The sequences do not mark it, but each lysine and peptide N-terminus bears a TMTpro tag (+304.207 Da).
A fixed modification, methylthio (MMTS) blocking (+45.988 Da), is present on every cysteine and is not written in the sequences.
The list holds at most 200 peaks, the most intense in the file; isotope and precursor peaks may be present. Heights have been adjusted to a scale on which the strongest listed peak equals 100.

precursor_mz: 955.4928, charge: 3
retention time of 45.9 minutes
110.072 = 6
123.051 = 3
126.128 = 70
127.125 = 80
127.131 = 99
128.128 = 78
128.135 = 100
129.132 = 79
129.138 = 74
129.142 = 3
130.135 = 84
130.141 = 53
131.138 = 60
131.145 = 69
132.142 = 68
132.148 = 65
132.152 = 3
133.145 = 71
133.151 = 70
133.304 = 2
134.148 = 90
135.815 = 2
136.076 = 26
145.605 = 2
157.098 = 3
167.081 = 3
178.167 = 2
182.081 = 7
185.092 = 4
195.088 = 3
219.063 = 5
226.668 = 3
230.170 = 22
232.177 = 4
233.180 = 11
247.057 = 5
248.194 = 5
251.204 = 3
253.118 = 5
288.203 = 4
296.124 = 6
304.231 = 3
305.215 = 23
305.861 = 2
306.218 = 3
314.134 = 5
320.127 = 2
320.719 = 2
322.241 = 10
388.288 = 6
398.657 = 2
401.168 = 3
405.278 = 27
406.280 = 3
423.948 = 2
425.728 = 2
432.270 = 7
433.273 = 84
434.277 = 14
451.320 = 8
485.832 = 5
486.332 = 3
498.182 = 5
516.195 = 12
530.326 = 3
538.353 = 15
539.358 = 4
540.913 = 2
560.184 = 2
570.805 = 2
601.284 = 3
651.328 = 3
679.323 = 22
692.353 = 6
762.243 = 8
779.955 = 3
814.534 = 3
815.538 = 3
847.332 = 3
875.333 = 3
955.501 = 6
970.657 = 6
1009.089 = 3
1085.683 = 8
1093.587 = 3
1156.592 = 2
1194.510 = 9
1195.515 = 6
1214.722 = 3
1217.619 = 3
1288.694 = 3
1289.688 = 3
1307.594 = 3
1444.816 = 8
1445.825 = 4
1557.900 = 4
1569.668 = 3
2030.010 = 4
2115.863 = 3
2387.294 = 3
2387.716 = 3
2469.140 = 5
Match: QPCPSESDIITEEDKSK
Probability correct: 0.99
Cleavages seen: 11 of 16
Precursor neutral mass: 2863.457 Da
Identified fragments: 126.13 [reporter ion], 127.13 [reporter ion], 127.13 [reporter ion], 128.13 [reporter ion], 128.14 [reporter ion], 129.13 [reporter ion], 129.14 [reporter ion], 129.14 [reporter ion], 130.14 [reporter ion], 130.14 [reporter ion], 131.14 [reporter ion], 131.15 [reporter ion], 132.14 [reporter ion], 132.15 [reporter ion], 132.15 [reporter ion], 133.15 [reporter ion], 133.15 [reporter ion], 134.15 [reporter ion], 157.10 [int(PS-28)], 167.08 [int(PS-18)], 185.09 [int(PS)], 219.06 [int(PC-28)], 247.06 [int(PC)], 296.12 [int(PSE-18)], 305.22 [tag ion], 306.22 [tag ion 13C], 314.13 [int(PSE)], 401.17 [int(PSES)], 405.28 [a1], 406.28 [a1 13C], 433.27 [b1], 434.28 [b1 13C], 451.32 [y1], 485.83 [y3(2+)], 486.33 [y3(2+) 13C], 516.20 [int(PSESD)], 530.33 [b2], 538.35 [y2], 539.36 [y2 13C], 560.18 [int(PCPSE)], 651.33 [a3], 679.32 [b3], 955.50 [parent(3+)], 970.66 [y3], 1085.68 [y4], 1093.59 [y14(2+)], 1194.51 [b8], 1195.52 [b8 13C], 1214.72 [y5], 1307.59 [b9], 1444.82 [y7], 1445.83 [y7 13C], 1557.90 [y8]

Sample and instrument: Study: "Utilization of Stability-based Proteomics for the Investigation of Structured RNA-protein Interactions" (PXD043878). This sample is of Homo sapiens origin. The sample: strain: LNCaP; material: nuclear lysate. Cleaved with trypsin. MS2 spectra: HCD, acquired on Orbitrap Exploris 480.